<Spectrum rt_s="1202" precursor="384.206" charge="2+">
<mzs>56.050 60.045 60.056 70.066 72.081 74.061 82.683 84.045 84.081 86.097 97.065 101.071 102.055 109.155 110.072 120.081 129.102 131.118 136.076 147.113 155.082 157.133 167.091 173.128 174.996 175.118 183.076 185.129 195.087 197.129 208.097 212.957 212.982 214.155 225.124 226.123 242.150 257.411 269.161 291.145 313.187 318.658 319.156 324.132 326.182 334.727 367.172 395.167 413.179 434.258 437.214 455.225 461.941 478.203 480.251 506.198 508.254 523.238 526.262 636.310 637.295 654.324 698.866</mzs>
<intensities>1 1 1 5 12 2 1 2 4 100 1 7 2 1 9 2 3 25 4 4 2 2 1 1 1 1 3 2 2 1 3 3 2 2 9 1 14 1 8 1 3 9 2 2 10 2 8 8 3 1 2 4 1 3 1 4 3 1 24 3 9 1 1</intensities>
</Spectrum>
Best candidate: LQAEGHL
Reliability: 99%
Other contenders: -
Mods: none | Molecular formula: C33H54N10O11 | Matched intensity: 66% | Taxon: Bos taurus | Observed mass: 766.397 Da | Stretches of unproven order: none
Marked peaks: 84.045 = immonium E-H2O, 86.097 = immonium L/I, 101.071 = immonium Q, 102.055 = immonium E, 110.072 = immonium H, 167.091 = int GH-CO, 195.087 = int GH, 214.155 = a2, 225.124 = b2-NH3, 242.150 = b2, 269.161 = y2, 313.187 = b3, 318.658 = b6++, 324.132 = int EGH, 326.182 = y3, 395.167 = int AEGH, 437.214 = y4-H2O, 455.225 = y4, 508.254 = y5-H2O, 526.262 = y5, 636.310 = b6, 637.295 = y6-NH3, 654.324 = y6

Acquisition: Sample origin: Bos taurus. Sample conditions: strain: German Holstein; material: kidney cortex and medulla; medium: total mixed ration, 15% crude protein. Peptides were generated by digestion with trypsin. The instrument was Q Exactive HF.